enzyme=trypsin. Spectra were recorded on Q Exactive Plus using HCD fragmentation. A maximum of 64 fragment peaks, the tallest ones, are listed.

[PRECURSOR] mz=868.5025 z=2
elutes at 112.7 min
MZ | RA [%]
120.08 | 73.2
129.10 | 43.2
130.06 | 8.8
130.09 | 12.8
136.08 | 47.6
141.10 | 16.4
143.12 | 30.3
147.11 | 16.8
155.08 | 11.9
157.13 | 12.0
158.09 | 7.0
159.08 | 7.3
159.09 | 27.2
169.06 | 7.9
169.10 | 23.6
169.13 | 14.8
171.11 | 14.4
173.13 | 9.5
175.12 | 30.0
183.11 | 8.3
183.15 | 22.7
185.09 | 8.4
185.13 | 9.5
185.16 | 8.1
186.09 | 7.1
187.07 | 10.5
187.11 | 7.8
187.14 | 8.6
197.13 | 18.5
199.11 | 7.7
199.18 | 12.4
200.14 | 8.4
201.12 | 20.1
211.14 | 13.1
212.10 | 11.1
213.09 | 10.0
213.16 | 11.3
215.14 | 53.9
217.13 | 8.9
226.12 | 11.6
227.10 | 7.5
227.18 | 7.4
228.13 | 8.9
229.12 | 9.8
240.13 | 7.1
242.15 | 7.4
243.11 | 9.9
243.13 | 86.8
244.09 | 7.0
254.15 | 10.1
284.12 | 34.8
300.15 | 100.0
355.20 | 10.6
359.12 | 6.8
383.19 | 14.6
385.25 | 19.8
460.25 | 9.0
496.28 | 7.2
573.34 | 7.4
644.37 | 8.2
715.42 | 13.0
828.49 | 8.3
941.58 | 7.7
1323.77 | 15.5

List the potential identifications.
IEGIPADVLIAALNQAK
Conf.: almost certain

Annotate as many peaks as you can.
y1-H2O = 129.10 | y1-NH3 = 130.09 | y1 = 147.11 | y2-H2O = 200.14 | y2-NH3 = 201.12 | a2 = 215.14 | b2 = 243.13 | int PAD = 284.12 | b3 = 300.15 | int PADV = 383.19 | y4 = 460.25 | int PADVL = 496.28 | y5 = 573.34 | y6 = 644.37 | y7 = 715.42 | y8 = 828.49 | y9 = 941.58 | y13 = 1323.77

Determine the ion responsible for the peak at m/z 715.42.
Identity of m/z 715.42: y7 - the last 7 residues (AALNQAK), charge 1+.